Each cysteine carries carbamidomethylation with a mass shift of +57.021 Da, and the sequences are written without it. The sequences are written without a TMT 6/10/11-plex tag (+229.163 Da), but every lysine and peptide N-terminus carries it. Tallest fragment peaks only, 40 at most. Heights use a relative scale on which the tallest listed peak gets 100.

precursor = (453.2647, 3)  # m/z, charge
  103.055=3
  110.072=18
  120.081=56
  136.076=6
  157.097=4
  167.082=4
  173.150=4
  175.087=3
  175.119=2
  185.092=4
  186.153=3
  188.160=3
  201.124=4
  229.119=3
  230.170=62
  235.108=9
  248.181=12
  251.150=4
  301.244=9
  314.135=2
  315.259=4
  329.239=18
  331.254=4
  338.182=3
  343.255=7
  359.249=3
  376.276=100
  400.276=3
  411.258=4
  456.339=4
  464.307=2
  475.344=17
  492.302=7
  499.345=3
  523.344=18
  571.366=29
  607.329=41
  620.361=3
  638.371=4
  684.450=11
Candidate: VYDLDFK
Confidence: secure
PTMs: only the fixed ones
Chemical formula: C59[13C]8H102N10[15N]2O17
Precursor mass error: +2.0 ppm
Explained intensity: 67%
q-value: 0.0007
Neutral mass: 1356.772 Da
Peak labels:
y1: 376.276
whole tag: 230.170
immonium F: 120.081
b3: 607.329
b1: 329.239
y2: 523.344
a1: 301.244
b2: 492.302
immonium Y: 136.076
int(DL-CO): 201.124
y3: 638.371
y1-NH3: 359.249
y3-H2O: 620.361
int(DL): 229.119
a2: 464.307

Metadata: Taxon: Emiliania huxleyi. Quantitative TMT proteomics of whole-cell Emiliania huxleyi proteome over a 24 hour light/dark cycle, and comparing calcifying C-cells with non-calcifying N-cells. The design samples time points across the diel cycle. Protein cleavage by trypsin. Acquisition details: instrument Q Exactive HF, fragmentation HCD.